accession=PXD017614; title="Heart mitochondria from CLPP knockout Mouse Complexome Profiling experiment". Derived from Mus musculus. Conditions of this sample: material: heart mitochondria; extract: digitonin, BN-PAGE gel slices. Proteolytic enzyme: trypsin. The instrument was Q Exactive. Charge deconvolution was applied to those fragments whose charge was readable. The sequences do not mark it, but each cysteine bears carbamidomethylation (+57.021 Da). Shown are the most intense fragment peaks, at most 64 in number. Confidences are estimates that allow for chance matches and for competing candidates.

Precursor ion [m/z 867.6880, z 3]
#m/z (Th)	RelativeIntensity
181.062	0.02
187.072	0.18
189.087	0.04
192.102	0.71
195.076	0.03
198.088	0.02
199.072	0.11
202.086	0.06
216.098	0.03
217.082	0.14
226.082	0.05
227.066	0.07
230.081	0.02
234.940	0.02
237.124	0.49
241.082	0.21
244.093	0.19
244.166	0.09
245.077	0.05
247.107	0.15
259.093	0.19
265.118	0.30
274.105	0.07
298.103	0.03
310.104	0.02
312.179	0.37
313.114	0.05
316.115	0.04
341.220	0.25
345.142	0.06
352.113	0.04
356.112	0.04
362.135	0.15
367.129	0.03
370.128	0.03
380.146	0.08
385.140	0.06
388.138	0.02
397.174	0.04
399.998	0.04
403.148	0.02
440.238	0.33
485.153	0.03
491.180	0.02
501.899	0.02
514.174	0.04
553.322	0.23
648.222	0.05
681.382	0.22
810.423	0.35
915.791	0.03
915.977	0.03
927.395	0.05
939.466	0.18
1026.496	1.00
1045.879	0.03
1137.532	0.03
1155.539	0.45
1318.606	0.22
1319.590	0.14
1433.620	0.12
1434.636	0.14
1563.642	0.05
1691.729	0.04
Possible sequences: {"YTDQSGEEEEDYESEEQLQHR": "99%"}
PTMs: none
Mass error: -0.0 ppm
Explained intensity: 73%
Bond coverage: 12 of 20
Organism: Mus musculus
Neutral mass: 2600.042 Da
Order not shown by the fragments: Y1-T2, Q4-E8, E9-D11, H20-R21
Peak annotations: 187.072 int. GE | 189.087 int. TD-28 | 198.088 int. QS-18 | 199.072 int. TD-18 | 216.098 int. QS | 217.082 int. TD | 227.066 int. ED-18 | 237.124 a2 | 241.082 int. EE-18 | 244.093 int. DQ | 245.077 int. ED | 247.107 b2-18 | 259.093 int. EE | 265.118 b2 | 274.105 int. SGE | 298.103 int. GEE-18 | 312.179 y2 | 316.115 int. GEE | 345.142 int. TDQ | 362.135 b3-18 | 370.128 int. EEE-18 | 380.146 b3 | 388.138 int. EEE | 403.148 int. SGEE | 440.238 y3 | 491.180 b4-17 | 553.322 y4 | 681.382 y5 | 810.423 y6 | 939.466 y7 | 1026.496 y8 | 1137.532 y9-18 | 1155.539 y9 | 1318.606 y10 | 1691.729 y13